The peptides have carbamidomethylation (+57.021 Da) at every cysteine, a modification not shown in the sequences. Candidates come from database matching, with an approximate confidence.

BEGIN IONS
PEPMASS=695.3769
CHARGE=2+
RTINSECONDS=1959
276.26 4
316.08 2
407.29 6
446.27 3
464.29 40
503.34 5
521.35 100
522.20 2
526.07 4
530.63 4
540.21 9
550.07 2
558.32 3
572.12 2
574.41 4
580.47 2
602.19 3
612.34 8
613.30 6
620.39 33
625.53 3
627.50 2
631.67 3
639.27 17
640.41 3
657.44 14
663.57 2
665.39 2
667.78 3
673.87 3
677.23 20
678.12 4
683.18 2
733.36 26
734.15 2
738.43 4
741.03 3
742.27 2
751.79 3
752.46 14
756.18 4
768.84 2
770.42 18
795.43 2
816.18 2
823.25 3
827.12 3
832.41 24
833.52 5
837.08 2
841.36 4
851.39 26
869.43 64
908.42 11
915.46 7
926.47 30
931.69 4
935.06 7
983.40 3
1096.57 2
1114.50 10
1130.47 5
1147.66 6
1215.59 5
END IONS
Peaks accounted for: y2 (276.26) | y3 (407.29) | y4-H2O (446.27) | y4 (464.29) | y5-H2O (503.34) | y5 (521.35) | y5 13C (522.20) | b5-H2O (540.21) | b5 (558.32) | y11²⁺ (574.41) | y6-H2O (602.19) | y6 (620.39) | b6-H2O (639.27) | b6-H2O 13C (640.41) | b6 (657.44) | y7 (733.36) | b7-H2O (752.46) | b7 (770.42) | y8 (832.41) | y8 13C (833.52) | b8-H2O (851.39) | b8 (869.43) | b9-H2O (908.42) | b9 (926.47) | y9 (931.69) | b10 (983.40) | b11-H2O (1096.57) | b11 (1114.50) | y11 (1147.66) | b12 (1215.59)
Best hit: EISEVVLVGGMTR - near certain
Theoretical neutral mass: 1388.7334 Da; Share of listed intensity explained: 79%; Bond coverage: 10 of 12; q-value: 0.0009; Source protein: Heat shock 70 kDa protein, mitochondrial, putative (Tb06.4F7.750, Q585X3); Protein positions: 353-365; Organism: Trypanosoma brucei; Precursor neutral mass: 1388.739 Da; Stretches of unproven order: E1-I2, S3-E4

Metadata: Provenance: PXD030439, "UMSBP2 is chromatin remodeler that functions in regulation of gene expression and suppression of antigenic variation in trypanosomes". Sample organism: Trypanosoma brucei. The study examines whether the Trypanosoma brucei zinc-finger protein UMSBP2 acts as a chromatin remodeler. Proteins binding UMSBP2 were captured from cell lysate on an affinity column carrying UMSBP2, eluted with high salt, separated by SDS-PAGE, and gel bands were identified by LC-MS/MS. The proteins had been digested by trypsin. Fragmentation: CID; instrument: LTQ Orbitrap. Fragment masses are of low resolution, good to about 0.5 m/z.